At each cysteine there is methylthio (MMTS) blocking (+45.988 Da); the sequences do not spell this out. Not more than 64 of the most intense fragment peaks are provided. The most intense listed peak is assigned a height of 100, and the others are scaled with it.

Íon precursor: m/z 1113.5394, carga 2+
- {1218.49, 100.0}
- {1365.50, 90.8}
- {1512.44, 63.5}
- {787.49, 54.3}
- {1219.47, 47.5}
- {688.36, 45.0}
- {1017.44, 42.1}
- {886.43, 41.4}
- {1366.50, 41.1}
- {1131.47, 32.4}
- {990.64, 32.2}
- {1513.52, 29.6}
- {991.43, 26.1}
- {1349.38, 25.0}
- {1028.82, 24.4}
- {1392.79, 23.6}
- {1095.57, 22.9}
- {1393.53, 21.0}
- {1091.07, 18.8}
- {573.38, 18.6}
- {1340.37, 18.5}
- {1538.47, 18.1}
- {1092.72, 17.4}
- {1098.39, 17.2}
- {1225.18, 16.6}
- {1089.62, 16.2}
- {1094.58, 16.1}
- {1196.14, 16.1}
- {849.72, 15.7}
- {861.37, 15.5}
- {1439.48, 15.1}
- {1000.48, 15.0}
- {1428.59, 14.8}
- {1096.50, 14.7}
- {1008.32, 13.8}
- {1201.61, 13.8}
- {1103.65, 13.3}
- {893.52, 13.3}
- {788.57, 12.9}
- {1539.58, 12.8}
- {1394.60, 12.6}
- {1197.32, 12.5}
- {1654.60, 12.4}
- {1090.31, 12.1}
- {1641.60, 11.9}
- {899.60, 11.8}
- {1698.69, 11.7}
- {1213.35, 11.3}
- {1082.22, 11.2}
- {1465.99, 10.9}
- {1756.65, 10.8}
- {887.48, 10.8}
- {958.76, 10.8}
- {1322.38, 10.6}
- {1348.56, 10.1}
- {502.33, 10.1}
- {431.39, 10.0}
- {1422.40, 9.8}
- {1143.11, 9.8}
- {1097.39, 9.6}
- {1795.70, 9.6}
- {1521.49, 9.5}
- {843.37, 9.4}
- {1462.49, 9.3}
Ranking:
#1 LIGADDEFFSNMVVDAANAVK | firm
Modified residues: none
Formula: C98H152N24O33S
Mass error: -1.4 ppm
Cleavages seen: 13 of 20
Protein's organism: Bemisia tabaci
Residues whose order the peaks leave open: L1-D5, N18-K21
Peak identities: y4+ 431.39 | y5+ 502.33 | y6+ 573.38 | y7+ 688.36 | y8+ 787.49 | y8+ iso1 788.57 | b8-H2O+ 843.37 | b8+ 861.37 | y9+ 886.43 | y9+ iso1 887.48 | y19++ or y10-NH3+ 1000.48 | b9+ 1008.32 | y10+ 1017.44 | b10+ 1095.57 | b10+ iso1 1096.50 | y11+ 1131.47 | y12+ 1218.49 | y12+ iso1 1219.47 | b12-H2O+ 1322.38 | b12+ 1340.37 | y13-NH3+ 1348.56 | y13+ 1365.50 | y13+ iso1 1366.50 | b13-NH3+ 1422.40 | b13+ 1439.48 | y14+ 1512.44 | y14+ iso1 1513.52 | b14-NH3+ 1521.49 | b14+ 1538.47 | b14+ iso1 1539.58 | y15+ 1641.60 | y16+ 1756.65 | b17+ 1795.70

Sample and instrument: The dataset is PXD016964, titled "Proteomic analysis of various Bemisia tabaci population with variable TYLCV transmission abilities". Species sampled: Bemisia tabaci. Experimental condition: material: whole adult insects; medium: cotton seedlings. Proteins were cut into peptides with trypsin. Mass spectrometer used: LTQ Orbitrap Velos. Low-resolution MS/MS; allow 0.5 m/z on fragment masses.